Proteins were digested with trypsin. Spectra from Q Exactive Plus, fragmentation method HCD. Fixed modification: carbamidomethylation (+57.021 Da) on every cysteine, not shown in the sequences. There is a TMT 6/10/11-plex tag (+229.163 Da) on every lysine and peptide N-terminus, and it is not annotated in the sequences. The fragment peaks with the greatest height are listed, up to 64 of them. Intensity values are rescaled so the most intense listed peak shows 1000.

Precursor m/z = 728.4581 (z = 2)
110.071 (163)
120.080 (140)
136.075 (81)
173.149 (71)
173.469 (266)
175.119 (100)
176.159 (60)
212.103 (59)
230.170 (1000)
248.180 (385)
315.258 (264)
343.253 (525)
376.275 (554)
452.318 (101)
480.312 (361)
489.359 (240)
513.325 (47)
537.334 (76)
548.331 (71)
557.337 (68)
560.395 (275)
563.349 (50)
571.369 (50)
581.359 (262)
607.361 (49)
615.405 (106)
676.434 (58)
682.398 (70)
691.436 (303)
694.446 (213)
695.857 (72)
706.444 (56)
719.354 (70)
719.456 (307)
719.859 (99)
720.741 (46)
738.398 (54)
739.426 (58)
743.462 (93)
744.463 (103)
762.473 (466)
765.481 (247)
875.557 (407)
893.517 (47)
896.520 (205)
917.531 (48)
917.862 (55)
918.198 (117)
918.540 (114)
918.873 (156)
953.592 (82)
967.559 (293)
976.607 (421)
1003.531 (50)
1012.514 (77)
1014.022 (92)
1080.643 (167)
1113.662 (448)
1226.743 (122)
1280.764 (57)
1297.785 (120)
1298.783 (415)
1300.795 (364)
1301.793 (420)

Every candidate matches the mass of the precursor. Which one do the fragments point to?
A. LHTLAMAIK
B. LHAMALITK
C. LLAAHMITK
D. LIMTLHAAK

Choice A (LHTLAMAIK).

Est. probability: 0.99
Assigned peaks: {"230.17": "cleaved tag", "376.28": "y1", "343.25": "b1", "762.47": "y5", "1113.66": "y8", "976.61": "y7", "875.56": "y6", "480.31": "b2", "719.46": "parent-H2O^2", "691.44": "y4", "967.56": "b7", "560.40": "y3", "315.26": "a1", "581.36": "b3", "765.48": "b5", "489.36": "y2", "694.45": "b4", "896.52": "b6", "1080.64": "b8", "110.07": "Imm-H", "452.32": "a2", "548.33": "y8-H2O^2", "557.34": "y8^2", "676.43": "b4-H2O", "563.35": "b3-H2O"}